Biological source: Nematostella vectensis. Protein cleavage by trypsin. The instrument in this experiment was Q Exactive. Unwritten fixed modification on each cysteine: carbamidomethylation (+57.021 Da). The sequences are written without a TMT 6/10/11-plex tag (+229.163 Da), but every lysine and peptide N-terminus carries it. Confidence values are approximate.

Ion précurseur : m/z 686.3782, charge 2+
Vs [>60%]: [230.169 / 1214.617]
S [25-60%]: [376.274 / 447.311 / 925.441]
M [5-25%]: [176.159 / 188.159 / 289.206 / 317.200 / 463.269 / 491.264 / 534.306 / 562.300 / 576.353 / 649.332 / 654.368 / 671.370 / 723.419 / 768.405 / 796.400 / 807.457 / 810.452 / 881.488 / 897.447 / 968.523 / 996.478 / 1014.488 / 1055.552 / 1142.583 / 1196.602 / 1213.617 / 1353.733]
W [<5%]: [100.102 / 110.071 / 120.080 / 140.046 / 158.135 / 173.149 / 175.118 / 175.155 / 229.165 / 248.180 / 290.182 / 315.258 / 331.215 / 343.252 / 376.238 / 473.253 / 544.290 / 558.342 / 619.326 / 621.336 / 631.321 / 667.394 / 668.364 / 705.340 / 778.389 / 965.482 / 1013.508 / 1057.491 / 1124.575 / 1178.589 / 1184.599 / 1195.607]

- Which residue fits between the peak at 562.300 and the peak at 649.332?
  Delta = 87.032; match: serine (S) (residue mass 87.032).

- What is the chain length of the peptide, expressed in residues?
  Residues: 9.

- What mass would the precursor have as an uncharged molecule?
  It is 1370.742 Da, since (m/z − 1.00728) × 2 gives that value.

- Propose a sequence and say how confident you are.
  SSSASFEAK
P(correct): 99%

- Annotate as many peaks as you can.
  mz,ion
230.169,cleaved tag
447.311,y2
376.274,y1
925.441,b7
317.200,b1
810.452,y5
649.332,b5
491.264,b3
562.300,b4
996.478,b8
1055.552,y8
576.353,y3
723.419,y4
796.400,b6
289.206,a1
968.523,y7
881.488,y6
534.306,a4
897.447,a7
768.405,a6
463.269,a3
376.238,a2
778.389,b6-H2O
621.336,a5
631.321,b5-H2O
544.290,b4-H2O
558.342,y3-H2O
473.253,b3-H2O
120.080,Imm-F

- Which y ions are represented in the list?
  y1, y2, y3, y4, y5, y6, y7 and y8.

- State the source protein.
  MRH domain-containing protein (NEMVEDRAFT_v1g244980, A7SFU0), residues 575 to 583.

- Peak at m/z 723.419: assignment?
  m/z 723.419 represents y4, namely the last 4 residues (FEAK), charge 1+.